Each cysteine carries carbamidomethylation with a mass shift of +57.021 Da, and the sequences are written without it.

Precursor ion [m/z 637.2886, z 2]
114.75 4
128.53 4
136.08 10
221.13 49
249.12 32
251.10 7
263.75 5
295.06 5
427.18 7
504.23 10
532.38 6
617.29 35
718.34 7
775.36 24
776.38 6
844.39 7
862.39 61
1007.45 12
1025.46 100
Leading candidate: TFYSGTPETDR
Probability correct: 99%
Modified residues: none; Molecular formula: C55H80N14O21; Calculated monoisotopic mass: 1272.5622 Da; Intensity explained: 88%; Bond coverage: 5 of 10; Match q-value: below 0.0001; Protein match: Nuclease SbcCD subunit D (FEAC_26500, A0A0D8FTP4); Position in protein: 206-216; Species: Ferrimicrobium acidiphilum; Measured neutral mass: 1272.563 Da
Peaks accounted for: 1025.46: y(9) | 862.39: y(8) | 221.13: a(2) | 617.29: y(5) | 249.12: b(2) | 775.36: y(7) | 1007.45: y(9)-H2O | 136.08: imm(Y) | 504.23: y(9)-H2O 2+ | 718.34: y(6) | 251.10: YS internal

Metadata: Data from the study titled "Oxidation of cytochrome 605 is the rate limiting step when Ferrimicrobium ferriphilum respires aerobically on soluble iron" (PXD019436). Taxonomy: Ferrimicrobium acidiphilum DSM 19497. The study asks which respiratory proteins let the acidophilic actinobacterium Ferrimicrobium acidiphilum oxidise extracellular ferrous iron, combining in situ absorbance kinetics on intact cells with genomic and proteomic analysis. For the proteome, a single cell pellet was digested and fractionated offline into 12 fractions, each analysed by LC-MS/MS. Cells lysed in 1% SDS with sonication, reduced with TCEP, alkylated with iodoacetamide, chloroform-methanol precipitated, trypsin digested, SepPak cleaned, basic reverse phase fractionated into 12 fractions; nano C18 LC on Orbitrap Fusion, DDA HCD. Sample conditions: strain: DSM 19497; material: cells. The peptides come from proteins digested with trypsin. For these measurements the instrument was Orbitrap Fusion and fragmentation was done by HCD.